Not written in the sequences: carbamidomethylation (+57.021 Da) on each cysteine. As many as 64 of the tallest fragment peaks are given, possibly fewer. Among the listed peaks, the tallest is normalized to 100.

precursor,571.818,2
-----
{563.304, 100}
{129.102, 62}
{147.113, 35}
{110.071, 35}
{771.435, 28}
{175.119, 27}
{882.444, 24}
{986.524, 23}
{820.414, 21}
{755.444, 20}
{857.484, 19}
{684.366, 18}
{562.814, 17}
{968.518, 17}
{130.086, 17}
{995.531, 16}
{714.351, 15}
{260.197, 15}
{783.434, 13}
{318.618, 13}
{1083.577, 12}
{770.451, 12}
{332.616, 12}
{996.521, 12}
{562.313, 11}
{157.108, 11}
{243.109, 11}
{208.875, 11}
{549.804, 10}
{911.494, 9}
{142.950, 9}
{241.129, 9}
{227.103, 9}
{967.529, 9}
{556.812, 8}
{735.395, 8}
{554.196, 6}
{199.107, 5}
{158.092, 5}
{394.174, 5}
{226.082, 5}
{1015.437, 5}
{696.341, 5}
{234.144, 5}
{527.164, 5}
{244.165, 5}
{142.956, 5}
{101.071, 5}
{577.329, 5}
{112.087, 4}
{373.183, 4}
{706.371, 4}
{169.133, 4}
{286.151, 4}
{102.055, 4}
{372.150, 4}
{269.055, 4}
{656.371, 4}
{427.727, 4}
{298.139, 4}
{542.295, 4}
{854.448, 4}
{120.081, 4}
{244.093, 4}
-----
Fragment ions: 175.12 (y1), 770.45 (y7), 857.48 (y8), 986.52 (y9), 286.15 (b2), 373.18 (b3), 684.37 (b6), 783.43 (b7), 911.49 (b8), 968.52 (b9), 157.11 (y1-H2O), 158.09 (y1-NH3), 656.37 (y6-NH3), 755.44 (a7), 562.81 (precursor-H2O²⁺), 563.30 (precursor-NH3²⁺), 101.07 (imm. Q), 102.06 (imm. E), 112.09 (imm. R-NH3)
Candidate peptides:
#1 RESPTIVQGR (prob. 99%)
Elemental formula: C47H83N17O16; Theoretical neutral mass: 1141.6204 Da; Matched intensity: 39%; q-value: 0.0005; Protein match: Histidine--tRNA ligase, mitochondrial (HARS2, P49590); Position in protein: 159-168; Species: Homo sapiens

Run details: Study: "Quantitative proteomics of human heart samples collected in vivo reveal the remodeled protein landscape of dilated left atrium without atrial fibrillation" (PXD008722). Organism(s): Homo sapiens. Recorded for this sample: material: right atrium biopsy; clinical group: mitral valve regurgitation; fraction: 7. Digestion of the proteins employed trypsin. Instrument: Q Exactive; fragmentation: HCD.